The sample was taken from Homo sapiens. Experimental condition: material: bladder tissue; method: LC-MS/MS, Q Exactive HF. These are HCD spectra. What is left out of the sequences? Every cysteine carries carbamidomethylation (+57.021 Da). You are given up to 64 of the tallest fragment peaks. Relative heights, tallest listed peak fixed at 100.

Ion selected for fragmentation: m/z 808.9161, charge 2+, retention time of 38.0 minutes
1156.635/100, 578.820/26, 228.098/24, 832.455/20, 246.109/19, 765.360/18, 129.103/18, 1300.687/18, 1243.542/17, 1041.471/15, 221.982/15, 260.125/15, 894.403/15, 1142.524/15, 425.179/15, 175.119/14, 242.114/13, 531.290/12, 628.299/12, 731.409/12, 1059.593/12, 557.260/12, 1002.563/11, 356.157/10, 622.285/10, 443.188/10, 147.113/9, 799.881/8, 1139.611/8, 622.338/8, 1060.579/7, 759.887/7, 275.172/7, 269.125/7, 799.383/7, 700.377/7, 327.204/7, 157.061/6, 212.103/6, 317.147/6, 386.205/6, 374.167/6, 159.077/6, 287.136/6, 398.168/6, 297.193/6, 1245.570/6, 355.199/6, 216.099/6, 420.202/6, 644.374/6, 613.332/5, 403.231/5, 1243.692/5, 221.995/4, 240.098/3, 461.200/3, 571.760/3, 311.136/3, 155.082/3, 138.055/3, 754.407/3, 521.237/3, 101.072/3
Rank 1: SSAAGSPGGLTSLQQQK
Conf.: 99%
Molecular formula: C66H113N21O26 | Error: +0.7 ppm | Source protein: Vacuolar protein sorting-associated protein 37A (VPS37A, Q8NEZ2) | Position in protein: 13-29 | Order not shown by the fragments: S1-A3, P7-G8, G9-L10
Matched peaks: 101.072 is Imm-Q; 129.103 is y1-H2O; 147.113 is y1; 155.082 is internal PG; 157.061 is b2-H2O; 159.077 is internal SA; 212.103 is internal PGG; 216.099 is internal AGS; 228.098 is b3-H2O; 242.114 is internal GSP; 246.109 is b3; 275.172 is y2; 287.136 is internal SAAG; 317.147 is b4; 356.157 is b5-H2O; 374.167 is b5; 386.205 is y3-NH3; 403.231 is y3; 443.188 is b6-H2O; 461.200 is b6; 531.290 is y4; 578.820 is y11++; 613.332 is y12-H2O++; 622.338 is y12++; 644.374 is y5; 731.409 is y6; 832.455 is y7; 1002.563 is y9; 1139.611 is y11-NH3; 1156.635 is y11; 1300.687 is y13